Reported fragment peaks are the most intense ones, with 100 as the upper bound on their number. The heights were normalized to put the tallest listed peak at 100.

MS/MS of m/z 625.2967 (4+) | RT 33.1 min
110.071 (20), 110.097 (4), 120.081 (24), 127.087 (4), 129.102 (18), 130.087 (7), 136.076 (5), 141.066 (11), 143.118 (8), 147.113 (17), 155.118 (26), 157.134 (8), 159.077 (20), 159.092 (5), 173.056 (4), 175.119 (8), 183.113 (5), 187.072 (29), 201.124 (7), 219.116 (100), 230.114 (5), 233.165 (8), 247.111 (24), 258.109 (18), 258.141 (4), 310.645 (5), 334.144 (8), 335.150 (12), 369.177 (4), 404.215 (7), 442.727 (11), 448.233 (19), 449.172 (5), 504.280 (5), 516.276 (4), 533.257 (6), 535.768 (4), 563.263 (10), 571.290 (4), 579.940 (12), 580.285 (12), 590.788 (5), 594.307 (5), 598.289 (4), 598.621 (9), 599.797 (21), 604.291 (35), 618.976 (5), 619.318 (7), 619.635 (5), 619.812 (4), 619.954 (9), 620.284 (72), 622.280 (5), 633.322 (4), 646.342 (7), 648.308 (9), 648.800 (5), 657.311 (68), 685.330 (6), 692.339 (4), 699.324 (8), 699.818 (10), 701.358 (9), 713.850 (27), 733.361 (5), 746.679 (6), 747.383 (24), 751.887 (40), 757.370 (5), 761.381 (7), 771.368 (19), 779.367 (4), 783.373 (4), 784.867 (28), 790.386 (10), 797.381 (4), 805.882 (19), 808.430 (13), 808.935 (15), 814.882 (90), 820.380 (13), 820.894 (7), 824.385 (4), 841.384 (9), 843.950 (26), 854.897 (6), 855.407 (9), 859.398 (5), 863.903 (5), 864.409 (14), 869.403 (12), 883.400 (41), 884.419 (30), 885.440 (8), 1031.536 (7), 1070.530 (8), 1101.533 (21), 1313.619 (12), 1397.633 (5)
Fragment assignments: y5 (620.284), b17^2+ (883.400), y14^2+ (784.867), imm. F (120.081), y10 (1101.533), imm. H (110.071), y3 (448.233), y15^2+ (820.380), y2 (335.150), y12^2+ (699.818), y7 (790.386), y4 (563.263), b8-18 (841.384), y18^3+ (648.308), y16-17^2+ (855.407), y1 (175.119), a2 (233.165), b13^2+ (699.324), b6 (685.330), b16^2+ (854.897), y21^3+ (746.679), b8 (859.398), y6 (733.361), y16^2+ (863.903), y5^2+ (310.645), b13 (1397.633), y11^2+ (619.812), b15^2+ (797.381), internal PVDG (369.177)
Possible sequences:
  FLTHGESSAGLC(+57.02)HPVDGIGDIC(+57.02)R - near certain, 99%
Mods: carbamidomethylation on C12 and carbamidomethylation on C22
Precursor error: +3.9 ppm
Matched intensity: 28%
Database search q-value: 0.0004
Precursor neutral mass: 2497.158 Da
Cleavage: one end was not made by the enzyme

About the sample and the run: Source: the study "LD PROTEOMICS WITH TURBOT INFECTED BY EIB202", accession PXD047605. The sample was obtained from Scophthalmus maximus. Conditions of this sample: material: liver lipid droplets; time: 48 hours post-injection; treatment: PBS injection (control). The sample was digested using trypsin. Recorded with HCD fragmentation (instrument: Q Exactive HF).